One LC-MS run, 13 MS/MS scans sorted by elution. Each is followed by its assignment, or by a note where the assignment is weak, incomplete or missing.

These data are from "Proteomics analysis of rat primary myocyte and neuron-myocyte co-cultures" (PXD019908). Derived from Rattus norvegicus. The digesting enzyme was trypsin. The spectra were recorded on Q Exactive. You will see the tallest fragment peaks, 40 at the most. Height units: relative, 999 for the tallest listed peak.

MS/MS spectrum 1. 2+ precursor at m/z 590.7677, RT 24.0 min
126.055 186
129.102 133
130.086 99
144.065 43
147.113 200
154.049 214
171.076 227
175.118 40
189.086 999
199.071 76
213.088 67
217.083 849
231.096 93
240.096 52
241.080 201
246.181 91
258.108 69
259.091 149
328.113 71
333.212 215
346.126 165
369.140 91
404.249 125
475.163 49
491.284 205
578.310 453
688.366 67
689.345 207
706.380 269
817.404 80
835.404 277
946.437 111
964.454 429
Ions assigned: 147.113 [y1 +K]; 246.181 [y2 +V]; 333.212 [y3 +S]; 404.249 [y4 +A]; 491.284 [y5 +S]; 578.310 [y6 +S]; 706.380 [y7 +Q]; 835.404 [y8 +E]; 964.454 [y9 +E]; 217.083 [b2 +SE]; 346.126 [b3 +E]; 475.163 [b4 +E]; 129.102 [y1-H2O]; 130.086 [y1-NH3]; 688.366 [y7-H2O]; 689.345 [y7-NH3]; 817.404 [y8-H2O]; 946.437 [y9-H2O]; 199.071 [b2-H2O]; 328.113 [b3-H2O]; 189.086 [a2]; 231.096 [int EE-CO]; 240.096 [int EQ-H2O]; 241.080 [int EE-H2O]; 258.108 [int EQ]; 259.091 [int EE]
Peptide: SEEEQSSASVK
Confidence: confident
Modified residues: none; Chemical formula: C46H77N13O23; Precursor error: -4.0 ppm

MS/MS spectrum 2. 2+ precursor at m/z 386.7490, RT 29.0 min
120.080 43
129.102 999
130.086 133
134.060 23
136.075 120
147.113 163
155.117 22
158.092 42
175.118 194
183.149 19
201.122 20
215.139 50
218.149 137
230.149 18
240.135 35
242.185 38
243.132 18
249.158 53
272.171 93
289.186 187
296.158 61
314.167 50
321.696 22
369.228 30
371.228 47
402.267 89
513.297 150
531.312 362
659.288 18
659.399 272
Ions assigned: 147.113 [y1 +K]; 218.149 [y2 +A]; 289.186 [y3 +A]; 402.267 [y4 +I]; 531.312 [y5 +E]; 659.399 [y6 +K]; 242.185 [b2 +IK]; 371.228 [b3 +E]; 129.102 [y1-H2O]; 130.086 [y1-NH3]; 201.122 [y2-NH3]; 513.297 [y5-H2O]; 321.696 [y6-NH3++]; 215.139 [int EI-CO]; 243.132 [int EI]; 296.158 [int EIA-H2O]; 314.167 [int EIA]
Peptide: IKEIAAK
Confidence: confident
Modified residues: none; Chemical formula: C35H65N9O10; Precursor error: -2.6 ppm

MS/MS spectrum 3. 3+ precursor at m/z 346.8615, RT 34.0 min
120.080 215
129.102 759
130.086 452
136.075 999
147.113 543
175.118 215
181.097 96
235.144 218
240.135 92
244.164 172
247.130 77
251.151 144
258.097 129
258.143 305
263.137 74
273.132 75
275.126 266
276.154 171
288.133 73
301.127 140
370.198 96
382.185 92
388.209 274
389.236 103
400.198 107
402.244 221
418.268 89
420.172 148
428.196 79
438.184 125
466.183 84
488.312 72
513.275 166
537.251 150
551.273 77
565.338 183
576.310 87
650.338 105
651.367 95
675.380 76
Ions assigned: 147.113 [y1 +K]; 276.154 [y2 +E]; 389.236 [y3 +I]; 488.312 [y4 +V]; 651.367 [y5 +Y]; 251.151 [b2 +IH]; 388.209 [b3 +H]; 551.273 [b4 +Y]; 650.338 [b5 +V]; 129.102 [y1-H2O]; 130.086 [y1-NH3]; 258.143 [y2-H2O]; 370.198 [b3-H2O]; 235.144 [int YV-CO]; 247.130 [int HH-CO]; 263.137 [int YV]; 273.132 [int HY-CO]; 275.126 [int HH]; 301.127 [int HY]; 400.198 [int HYV]; 136.075 [immonium Y]
Peptide: IHHYVIEK
Confidence: confident
Modified residues: none; Chemical formula: C49H75N13O12; Precursor error: -3.0 ppm

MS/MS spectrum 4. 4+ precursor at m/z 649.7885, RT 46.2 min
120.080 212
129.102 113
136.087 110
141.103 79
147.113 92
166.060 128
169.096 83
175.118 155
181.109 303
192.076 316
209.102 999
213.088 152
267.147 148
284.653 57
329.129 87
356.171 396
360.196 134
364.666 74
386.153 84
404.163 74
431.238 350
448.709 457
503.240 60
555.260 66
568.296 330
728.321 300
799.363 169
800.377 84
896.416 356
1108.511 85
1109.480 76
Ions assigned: 175.118 [y1 +R]; 360.196 [y3 +AN]; 431.238 [y4 +A]; 568.296 [y5 +H]; 284.653 [y5++]; 728.321 [y6 +C(cam)]; 364.666 [y6++]; 799.363 [y7 +A]; 896.416 [y8 +P]; 448.709 [y8++]; 1108.511 [y10 +PD]; 209.102 [b2 +AH]; 356.171 [b3 +F]; 503.240 [b4 +F]; 181.109 [a2]; 141.103 [int PA-CO]; 169.096 [int PA]; 213.088 [int PD]; 329.129 [int PAC(cam)]; 120.080 [immonium F]
Peptide: AHFFTQGSAHSDTTPDPAC(cam)HAANR
Confidence: fairly confident
Modified residues: carbamidomethylation on C19; Chemical formula: C109H158N36O37S; Precursor error: -2.3 ppm

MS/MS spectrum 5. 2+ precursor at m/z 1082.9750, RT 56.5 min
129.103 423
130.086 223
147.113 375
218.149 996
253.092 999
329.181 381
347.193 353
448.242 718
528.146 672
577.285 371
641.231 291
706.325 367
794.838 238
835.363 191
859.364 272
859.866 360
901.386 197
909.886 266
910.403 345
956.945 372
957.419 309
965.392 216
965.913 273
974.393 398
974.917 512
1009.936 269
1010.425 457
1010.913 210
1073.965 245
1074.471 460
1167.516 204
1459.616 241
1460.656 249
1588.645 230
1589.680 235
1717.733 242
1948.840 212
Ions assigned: 147.113 [y1 +K]; 218.149 [y2 +A]; 347.193 [y3 +E]; 448.242 [y4 +T]; 577.285 [y5 +E]; 706.325 [y6 +E]; 835.363 [y7 +E]; 956.945 [y15++]; 253.092 [b2 +HD]; 528.146 [b4 +C(cam)D]; 641.231 [b5 +L]; 910.403 [b7 +LR]; 1167.516 [b9 +EQ]; 1459.616 [b11 +YE]; 1588.645 [b12 +E]; 794.838 [b12++]; 1717.733 [b13 +E]; 859.364 [b13++]; 909.886 [b14++ +T]; 974.393 [b15++ +E]; 1009.936 [b16++ +A]; 129.103 [y1-H2O]; 130.086 [y1-NH3]; 329.181 [y3-H2O]; 901.386 [b14-NH3++]; 965.392 [b15-H2O++]; 1073.965 [parent-H2O++]; 1074.471 [parent-NH3++]; 859.866 [b13++ M+1]
Peptide: HDC(cam)DLLREQYEEETEAK
Confidence: confident
Modified residues: carbamidomethylation on C3; Chemical formula: C89H137N25O36S; Precursor error: -1.1 ppm

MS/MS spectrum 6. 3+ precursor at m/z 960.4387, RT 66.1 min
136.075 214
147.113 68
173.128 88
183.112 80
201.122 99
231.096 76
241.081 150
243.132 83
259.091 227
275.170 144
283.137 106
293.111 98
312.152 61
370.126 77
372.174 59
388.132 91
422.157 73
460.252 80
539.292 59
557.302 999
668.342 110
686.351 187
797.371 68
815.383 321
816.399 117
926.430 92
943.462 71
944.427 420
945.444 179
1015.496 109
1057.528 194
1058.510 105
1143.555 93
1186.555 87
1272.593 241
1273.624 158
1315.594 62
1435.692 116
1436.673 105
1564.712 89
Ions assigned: 147.113 [y1 +K]; 275.170 [y3 +GA]; 460.252 [y5 +GQ]; 557.302 [y6 +P]; 686.351 [y7 +E]; 815.383 [y8 +E]; 944.427 [y9 +E]; 1057.528 [y10 +L]; 1186.555 [y11 +E]; 1315.594 [y12 +E]; 201.122 [b2 +VT]; 1015.496 [b9]; 1143.555 [b10 +Q]; 1272.593 [b11 +E]; 1435.692 [b12 +Y]; 1564.712 [b13 +E]; 668.342 [y7-H2O]; 797.371 [y8-H2O]; 926.430 [y9-H2O]; 183.112 [b2-H2O]; 312.152 [b3-H2O]; 173.128 [a2]; 231.096 [int TE]; 241.081 [int EE-H2O]; 243.132 [int EL]; 259.091 [int EE]; 283.137 [int PGQ]; 293.111 [int EY]; 370.126 [int EEE-H2O]; 372.174 [int EEL]; 388.132 [int EEE]; 422.157 [int EYE]; 136.075 [immonium Y]
Peptide: VTEGTIREEQEYEEELEEEPGQGAK
Confidence: confident
Modified residues: none; Chemical formula: C120H187N31O51; Precursor error: -1.7 ppm

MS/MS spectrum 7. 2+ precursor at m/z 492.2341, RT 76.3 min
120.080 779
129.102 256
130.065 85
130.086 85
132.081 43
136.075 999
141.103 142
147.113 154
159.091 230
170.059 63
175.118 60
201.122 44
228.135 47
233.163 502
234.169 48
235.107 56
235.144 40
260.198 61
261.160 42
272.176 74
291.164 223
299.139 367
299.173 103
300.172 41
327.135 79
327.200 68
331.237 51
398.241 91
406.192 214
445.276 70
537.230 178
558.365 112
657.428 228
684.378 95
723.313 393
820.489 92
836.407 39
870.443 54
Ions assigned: 147.113 [y1 +K]; 291.164 [y3 +GS]; 406.192 [y4 +D]; 537.230 [y5 +M]; 723.313 [y6 +W]; 836.407 [y7 +I]; 261.160 [b2 +FI]; 129.102 [y1-H2O]; 130.086 [y1-NH3]; 233.163 [a2]; 272.176 [int IW-CO]; 300.172 [int IW]; 120.080 [immonium F]; 159.091 [immonium W]
Peptide: FIWMDGSK
Confidence: confident
Modified residues: none; Chemical formula: C46H66N10O12S; Precursor error: -4.7 ppm

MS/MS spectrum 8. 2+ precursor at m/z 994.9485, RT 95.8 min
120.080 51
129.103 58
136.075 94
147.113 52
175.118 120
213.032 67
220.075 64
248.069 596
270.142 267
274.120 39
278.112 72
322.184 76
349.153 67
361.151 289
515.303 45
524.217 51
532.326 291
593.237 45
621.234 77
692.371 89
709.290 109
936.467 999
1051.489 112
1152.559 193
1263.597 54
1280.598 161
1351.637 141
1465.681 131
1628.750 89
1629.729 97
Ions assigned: 175.118 [y1 +R]; 322.184 [y2 +F]; 532.326 [y4 +PI]; 936.467 [y7 +PFC(cam)]; 1051.489 [y8 +D]; 1152.559 [y9 +T]; 1280.598 [y10 +Q]; 1351.637 [y11 +A]; 1465.681 [y12 +N]; 1628.750 [y13 +Y]; 248.069 [b2 +SC(cam)]; 361.151 [b3 +I]; 524.217 [b4 +Y]; 709.290 [b6 +NA]; 515.303 [y4-NH3]; 1263.597 [y10-NH3]; 621.234 [b5-NH3]; 220.075 [a2]; 274.120 [int C(cam)I]; 278.112 [int YN]; 120.080 [immonium F]; 136.075 [immonium Y]
Peptide: SC(cam)IYNAQTDPFC(cam)PIFR
Confidence: confident
Modified residues: carbamidomethylation on C2 and carbamidomethylation on C12; Chemical formula: C88H129N23O26S2; Precursor error: -4.8 ppm

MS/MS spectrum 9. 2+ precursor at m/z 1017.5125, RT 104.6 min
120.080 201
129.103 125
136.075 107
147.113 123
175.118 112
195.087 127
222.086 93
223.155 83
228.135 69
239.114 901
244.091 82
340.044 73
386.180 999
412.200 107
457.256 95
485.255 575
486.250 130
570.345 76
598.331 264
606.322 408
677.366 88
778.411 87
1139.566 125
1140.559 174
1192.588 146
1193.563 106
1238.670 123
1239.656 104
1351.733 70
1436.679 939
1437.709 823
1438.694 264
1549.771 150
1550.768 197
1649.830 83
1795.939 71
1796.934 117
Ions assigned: 175.118 [y1 +R]; 1192.588 [y10]; 1436.679 [y12 +PF]; 1549.771 [y13 +L]; 1795.939 [y15 +FV]; 239.114 [b2 +TH]; 386.180 [b3 +F]; 485.255 [b4 +V]; 598.331 [b5 +L]; 677.366 [b6-H2O]; 457.256 [a4]; 120.080 [immonium F]; 136.075 [immonium Y]; 1550.768 [y13 M+1]; 1796.934 [y15 M+1]
Peptide: THFVLPFPVNYVGEC(cam)VR
Confidence: fairly confident
Modified residues: carbamidomethylation on C15; Chemical formula: C95H140N24O24S; Precursor error: -4.4 ppm

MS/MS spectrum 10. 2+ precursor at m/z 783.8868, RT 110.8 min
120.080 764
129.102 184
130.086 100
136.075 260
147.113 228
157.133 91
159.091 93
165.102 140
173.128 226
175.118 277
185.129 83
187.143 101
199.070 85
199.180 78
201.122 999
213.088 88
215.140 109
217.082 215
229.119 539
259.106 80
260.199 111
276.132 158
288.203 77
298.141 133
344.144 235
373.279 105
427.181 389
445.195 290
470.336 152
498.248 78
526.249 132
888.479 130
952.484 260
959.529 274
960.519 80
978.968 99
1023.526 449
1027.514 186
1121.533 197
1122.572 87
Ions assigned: 147.113 [y1 +K]; 260.199 [y2 +L]; 373.279 [y3 +L]; 952.484 [y8]; 1023.526 [y9 +A]; 1122.572 [y10 +V]; 229.119 [b2 +DL]; 344.144 [b3 +D]; 445.195 [b4 +T]; 129.102 [y1-H2O]; 130.086 [y1-NH3]; 959.529 [y9-CH4SO]; 427.181 [b4-H2O]; 526.249 [b5-H2O]; 201.122 [a2]; 199.070 [int DT-H2O]; 217.082 [int DT]
Peptide: DLDTVASDM(ox)MVLLK
Confidence: tentative
Other possibilities: DLDTVASDMM(ox)VLLK [tentative]
Localization is not certain.

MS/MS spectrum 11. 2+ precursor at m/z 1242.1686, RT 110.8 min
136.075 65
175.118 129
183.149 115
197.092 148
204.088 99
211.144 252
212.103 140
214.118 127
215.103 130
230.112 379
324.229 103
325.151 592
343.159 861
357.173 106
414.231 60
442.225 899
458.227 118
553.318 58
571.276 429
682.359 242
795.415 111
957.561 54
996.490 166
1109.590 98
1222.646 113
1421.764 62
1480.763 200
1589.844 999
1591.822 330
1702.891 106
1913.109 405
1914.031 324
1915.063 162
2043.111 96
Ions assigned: 175.118 [y1 +R]; 553.318 [y5]; 682.359 [y6 +E]; 996.490 [y9 +QAD]; 1109.590 [y10 +L]; 1222.646 [y11 +L]; 1421.764 [y14 +GAA]; 1589.844 [y16 +PA]; 795.415 [y16++]; 1702.891 [y17 +L]; 215.103 [b2 +(ac)-AT]; 343.159 [b3 +Q]; 442.225 [b4 +V]; 571.276 [b5 +E]; 197.092 [b2-H2O]; 325.151 [b3-H2O]; 414.231 [a4]; 183.149 [int PL-CO]; 211.144 [int PL]; 212.103 [int TQ-H2O]; 230.112 [int TQ]; 324.229 [int PLL]; 357.173 [int QVE]
Peptide: (ac)-ATQVEPLLPAGAALLQADEHGLAR
Confidence: confident
Modified residues: acetylation on the N-terminus; Chemical formula: C109H179N31O35; Precursor error: +1.9 ppm

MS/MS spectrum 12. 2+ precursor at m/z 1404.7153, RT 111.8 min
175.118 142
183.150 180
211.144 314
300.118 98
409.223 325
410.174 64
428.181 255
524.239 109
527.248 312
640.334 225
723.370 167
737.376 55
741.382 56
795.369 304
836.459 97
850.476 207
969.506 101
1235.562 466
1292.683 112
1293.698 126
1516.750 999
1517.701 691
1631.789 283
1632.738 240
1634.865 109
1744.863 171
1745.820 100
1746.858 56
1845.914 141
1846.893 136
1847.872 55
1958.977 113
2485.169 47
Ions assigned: 175.118 [y1 +R]; 409.223 [y3 +YA]; 524.239 [y4 +D]; 795.369 [y7 +AAE]; 1235.562 [y11]; 1516.750 [y14 +PAL]; 1631.789 [y15 +D]; 1744.863 [y16 +I]; 1845.914 [y17 +T]; 1958.977 [y18 +L]; 2485.169 [y23]; 211.144 [b2 +LP]; 850.476 [b8]; 183.150 [a2]; 428.181 [int PDSQ]; 527.248 [int PDSQV]; 640.334 [int PDSQVL]
Peptide: LPIPDSQVLTIDPALPVEDAAEDYAR
Confidence: fairly confident
Modified residues: none; Chemical formula: C125H198N30O43; Precursor error: -2.4 ppm

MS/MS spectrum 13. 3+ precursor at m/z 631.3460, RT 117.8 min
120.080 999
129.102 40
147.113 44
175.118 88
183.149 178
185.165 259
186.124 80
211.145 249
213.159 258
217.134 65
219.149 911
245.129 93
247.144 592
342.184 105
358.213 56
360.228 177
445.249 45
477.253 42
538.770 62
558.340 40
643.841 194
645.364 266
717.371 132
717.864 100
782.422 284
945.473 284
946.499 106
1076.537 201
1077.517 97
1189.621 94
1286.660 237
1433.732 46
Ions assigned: 175.118 [y1 +R]; 445.249 [y4 +NGV]; 558.340 [y5 +L]; 645.364 [y6 +S]; 782.422 [y7 +H]; 945.473 [y8 +Y]; 1076.537 [y9 +M]; 538.770 [y9++]; 1189.621 [y10 +L]; 1286.660 [y11 +P]; 643.841 [y11++]; 1433.732 [y12 +F]; 717.371 [y12++]; 247.144 [b2 +FV]; 360.228 [b3 +L]; 219.149 [a2]; 183.149 [int PL-CO]; 185.165 [int VL-CO]; 211.145 [int PL]; 213.159 [int VL]; 217.134 [int FP-CO]; 245.129 [int FP]; 342.184 [int PLM]; 358.213 [int FPL]; 120.080 [immonium F]
Peptide: FVLVFPLMYHSLNGVR
Confidence: confident
Modified residues: none; Chemical formula: C91H138N22O20S; Precursor error: -0.9 ppm